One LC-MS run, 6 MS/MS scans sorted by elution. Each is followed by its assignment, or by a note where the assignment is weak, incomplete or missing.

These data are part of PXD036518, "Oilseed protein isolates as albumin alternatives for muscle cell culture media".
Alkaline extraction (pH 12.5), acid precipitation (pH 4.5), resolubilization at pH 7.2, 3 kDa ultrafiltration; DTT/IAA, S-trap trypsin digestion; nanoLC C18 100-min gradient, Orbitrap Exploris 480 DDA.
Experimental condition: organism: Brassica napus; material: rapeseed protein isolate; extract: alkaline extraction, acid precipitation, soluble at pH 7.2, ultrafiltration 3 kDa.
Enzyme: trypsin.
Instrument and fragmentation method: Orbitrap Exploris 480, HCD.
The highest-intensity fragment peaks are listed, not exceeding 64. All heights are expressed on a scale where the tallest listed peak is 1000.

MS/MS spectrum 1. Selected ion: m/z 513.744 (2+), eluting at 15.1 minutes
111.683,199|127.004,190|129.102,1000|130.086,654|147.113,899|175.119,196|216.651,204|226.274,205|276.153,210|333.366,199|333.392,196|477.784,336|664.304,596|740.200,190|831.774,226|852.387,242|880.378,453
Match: none found

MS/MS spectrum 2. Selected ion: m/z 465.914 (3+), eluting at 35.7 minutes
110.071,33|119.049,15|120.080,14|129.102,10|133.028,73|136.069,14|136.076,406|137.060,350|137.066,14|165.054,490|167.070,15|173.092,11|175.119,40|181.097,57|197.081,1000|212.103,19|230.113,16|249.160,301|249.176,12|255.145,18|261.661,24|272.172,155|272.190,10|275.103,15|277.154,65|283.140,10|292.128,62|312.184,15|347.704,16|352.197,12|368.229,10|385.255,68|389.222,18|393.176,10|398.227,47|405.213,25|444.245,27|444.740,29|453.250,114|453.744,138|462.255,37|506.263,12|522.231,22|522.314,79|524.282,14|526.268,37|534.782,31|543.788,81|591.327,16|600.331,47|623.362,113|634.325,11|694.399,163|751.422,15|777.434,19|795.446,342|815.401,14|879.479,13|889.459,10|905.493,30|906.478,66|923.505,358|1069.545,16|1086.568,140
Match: unknown

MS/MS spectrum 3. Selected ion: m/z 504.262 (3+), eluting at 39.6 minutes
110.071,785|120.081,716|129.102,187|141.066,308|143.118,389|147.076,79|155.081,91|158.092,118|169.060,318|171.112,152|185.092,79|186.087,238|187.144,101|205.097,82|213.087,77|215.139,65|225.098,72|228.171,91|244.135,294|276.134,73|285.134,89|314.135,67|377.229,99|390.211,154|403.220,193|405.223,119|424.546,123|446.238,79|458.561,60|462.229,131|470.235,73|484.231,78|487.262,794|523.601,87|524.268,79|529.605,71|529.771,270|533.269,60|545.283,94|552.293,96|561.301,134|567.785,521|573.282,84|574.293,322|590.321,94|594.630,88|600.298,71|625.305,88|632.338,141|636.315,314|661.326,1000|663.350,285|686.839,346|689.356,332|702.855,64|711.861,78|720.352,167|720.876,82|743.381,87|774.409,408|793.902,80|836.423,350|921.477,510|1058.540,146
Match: none found

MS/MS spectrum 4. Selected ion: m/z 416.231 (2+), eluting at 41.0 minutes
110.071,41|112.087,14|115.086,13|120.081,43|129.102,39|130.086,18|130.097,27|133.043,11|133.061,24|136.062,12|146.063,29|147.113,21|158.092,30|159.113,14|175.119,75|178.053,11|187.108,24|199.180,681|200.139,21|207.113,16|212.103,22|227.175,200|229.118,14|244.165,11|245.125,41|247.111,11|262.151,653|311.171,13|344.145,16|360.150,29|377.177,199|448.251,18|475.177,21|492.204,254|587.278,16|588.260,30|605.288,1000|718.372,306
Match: LLLDDSR
Match confidence: near certain
Chemical formula: C35H62N10O13
Ion assignments: {"y1": 175.119, "y2": 262.151, "y3": 377.177, "y4": 492.204, "y5": 605.288, "y6": 718.372, "b2": 227.175, "y1-NH3": 158.092, "y2-NH3": 245.125, "y3-NH3": 360.150, "y4-NH3": 475.177, "y5-H2O": 587.278, "y5-NH3": 588.260, "a2": 199.180, "int. LD": 229.118, "int. LDD": 344.145, "imm. R-NH3": 112.087}

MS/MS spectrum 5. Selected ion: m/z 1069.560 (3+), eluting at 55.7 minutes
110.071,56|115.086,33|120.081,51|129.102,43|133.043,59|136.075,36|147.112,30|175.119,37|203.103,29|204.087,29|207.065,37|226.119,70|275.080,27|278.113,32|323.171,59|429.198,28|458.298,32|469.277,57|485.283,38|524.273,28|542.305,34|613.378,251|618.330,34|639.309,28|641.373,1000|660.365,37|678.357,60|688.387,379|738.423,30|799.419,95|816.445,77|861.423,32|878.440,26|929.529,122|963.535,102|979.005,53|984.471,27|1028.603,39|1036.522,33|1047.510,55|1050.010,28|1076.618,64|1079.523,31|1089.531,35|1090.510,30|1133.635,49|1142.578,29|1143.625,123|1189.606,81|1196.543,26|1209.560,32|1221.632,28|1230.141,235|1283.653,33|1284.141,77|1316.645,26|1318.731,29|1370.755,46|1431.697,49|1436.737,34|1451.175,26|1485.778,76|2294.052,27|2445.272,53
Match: none found

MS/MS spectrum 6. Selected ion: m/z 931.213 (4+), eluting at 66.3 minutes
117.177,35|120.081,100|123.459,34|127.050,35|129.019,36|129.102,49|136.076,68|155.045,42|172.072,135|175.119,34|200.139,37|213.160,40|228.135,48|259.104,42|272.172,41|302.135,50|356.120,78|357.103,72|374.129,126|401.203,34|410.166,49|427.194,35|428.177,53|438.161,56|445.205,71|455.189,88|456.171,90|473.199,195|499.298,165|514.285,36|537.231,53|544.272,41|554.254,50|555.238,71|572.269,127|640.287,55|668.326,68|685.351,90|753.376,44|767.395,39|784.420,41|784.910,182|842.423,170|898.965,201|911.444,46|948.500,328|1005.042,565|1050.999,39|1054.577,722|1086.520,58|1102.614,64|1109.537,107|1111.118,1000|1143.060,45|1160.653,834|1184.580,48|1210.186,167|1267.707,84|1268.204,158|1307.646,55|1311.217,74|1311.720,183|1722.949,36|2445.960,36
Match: AMEALSEGKFDEAIEHLTQAITLNPTSAIMYGNR
Match confidence: toss-up
Ion assignments: {"y1": 175.119, "y5": 640.287, "y6": 753.376, "y8": 911.444, "y10": 1109.537, "b19 2+": 1050.999, "b20 2+": 1086.520, "b21 2+": 1143.060, "y14-NH3 2+": 767.395, "b22-H2O 2+": 1184.580, "imm. F": 120.081, "imm. Y": 136.076}
Probably co-isolated: GNSDVVIVIVLDVTNRENQLDQVPR/3 at m/z 931.50, with b2 172.072, b3 259.104, y2 272.172, b4 374.129, b5 473.199, y4 499.298, b6 572.269, b7 685.351, b8 784.420